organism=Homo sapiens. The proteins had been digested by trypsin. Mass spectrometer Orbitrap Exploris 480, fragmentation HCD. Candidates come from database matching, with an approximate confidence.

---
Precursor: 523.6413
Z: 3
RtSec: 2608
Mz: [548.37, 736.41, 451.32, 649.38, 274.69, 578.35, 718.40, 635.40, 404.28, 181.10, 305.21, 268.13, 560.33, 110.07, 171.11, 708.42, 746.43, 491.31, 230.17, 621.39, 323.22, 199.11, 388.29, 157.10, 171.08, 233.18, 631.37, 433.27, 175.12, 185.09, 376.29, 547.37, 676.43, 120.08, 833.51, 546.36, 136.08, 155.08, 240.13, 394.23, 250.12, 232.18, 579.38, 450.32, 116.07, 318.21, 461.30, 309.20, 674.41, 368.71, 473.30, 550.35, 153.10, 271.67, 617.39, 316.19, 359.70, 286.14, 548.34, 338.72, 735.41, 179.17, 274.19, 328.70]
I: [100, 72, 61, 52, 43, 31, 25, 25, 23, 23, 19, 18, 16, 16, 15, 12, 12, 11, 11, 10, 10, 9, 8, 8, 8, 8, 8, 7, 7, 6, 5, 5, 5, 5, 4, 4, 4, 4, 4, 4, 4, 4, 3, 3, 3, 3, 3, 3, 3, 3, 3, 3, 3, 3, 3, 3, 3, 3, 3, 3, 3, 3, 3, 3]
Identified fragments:
mz,ion
451.32,y1 +K[+304.2071]
548.37,y2 +P
274.69,y2²⁺
635.40,y3 +S
318.21,y3²⁺
833.51,y5 +PT
404.28,b1 +[+304.2071]-V
491.31,b2 +S
578.35,b3 +S
649.38,b4 +A
736.41,b5 +S
617.39,y3-H2O
309.20,y3-H2O²⁺
473.30,b2-H2O
560.33,b3-H2O
631.37,b4-H2O
718.40,b5-H2O
376.29,a1
550.35,a3
621.39,a4
708.42,a5
157.10,int(SP-CO)
171.11,int(PT-CO)
181.10,int(PT-H2O)
185.09,int(SP)
199.11,int(PT)
268.13,int(SPT-H2O)
286.14,int(SPT)
305.21,cleaved tag
Best match: [+304.2071]-VSSASPTSPK[+304.2071], high, 99%
Modified residues: a TMTpro tag on the N-terminus and a TMTpro tag on K10
Elemental formula: C56[13C]14H119N13[15N]4O22
Theoretical neutral mass: 1567.9067 Da
Matched intensity: 78%
Species: Homo sapiens
Cleavage: one end was not made by the enzyme